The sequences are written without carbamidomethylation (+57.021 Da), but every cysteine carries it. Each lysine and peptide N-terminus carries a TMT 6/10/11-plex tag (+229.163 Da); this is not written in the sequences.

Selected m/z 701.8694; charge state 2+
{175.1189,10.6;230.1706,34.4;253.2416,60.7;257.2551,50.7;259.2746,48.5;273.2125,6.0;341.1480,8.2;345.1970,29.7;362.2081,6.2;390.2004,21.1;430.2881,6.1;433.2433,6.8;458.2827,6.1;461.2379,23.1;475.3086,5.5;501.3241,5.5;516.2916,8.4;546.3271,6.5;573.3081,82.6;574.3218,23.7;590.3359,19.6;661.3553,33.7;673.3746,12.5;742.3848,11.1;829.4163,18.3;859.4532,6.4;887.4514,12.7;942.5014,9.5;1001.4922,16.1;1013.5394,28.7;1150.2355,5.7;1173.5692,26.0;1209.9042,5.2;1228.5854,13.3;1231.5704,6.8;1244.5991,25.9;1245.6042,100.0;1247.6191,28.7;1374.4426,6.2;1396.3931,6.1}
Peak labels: 175.1189: y1 +R, 516.2916: y4 +NVQ, 742.3848: y6 +PE, 829.4163: y7 +S, 942.5014: y8 +I, 1013.5394: y9 +A, 390.2004: b1 +C, 461.2379: b2 +A, 574.3218: b3 +I, 661.3553: b4 +S, 887.4514: b6 +PE, 1001.4922: b7 +N, 362.2081: a1, 433.2433: a2, 546.3271: a3, 859.4532: a6, 341.1480: int. PEN, 230.1706: whole tag
Top candidate: CAISPENVQR
Confidence: 0.99
Could also be: none in contention
Mods: only the fixed ones
Elemental formula: C55[13C]4H100N17[15N]O19S
Calculated monoisotopic mass: 1401.7237 Da
Mass error: +0.4 ppm
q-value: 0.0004
Precursor neutral mass: 1401.724 Da

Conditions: The material is from Mytilus galloprovincialis. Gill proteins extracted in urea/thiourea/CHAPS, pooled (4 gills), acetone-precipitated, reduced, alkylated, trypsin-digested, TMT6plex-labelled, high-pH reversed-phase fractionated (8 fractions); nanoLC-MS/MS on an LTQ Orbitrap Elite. Experimental condition: run type: fraction series; material: gills; mixed conditions: control, solvent control (acetone) and TDCPP 10 µg/L at 7 and 28 days; extract: high pH reversed-phase peptide fraction; fraction: fraction 3. Proteins were subjected to digestion with trypsin. Instrument of acquisition: LTQ Orbitrap Elite.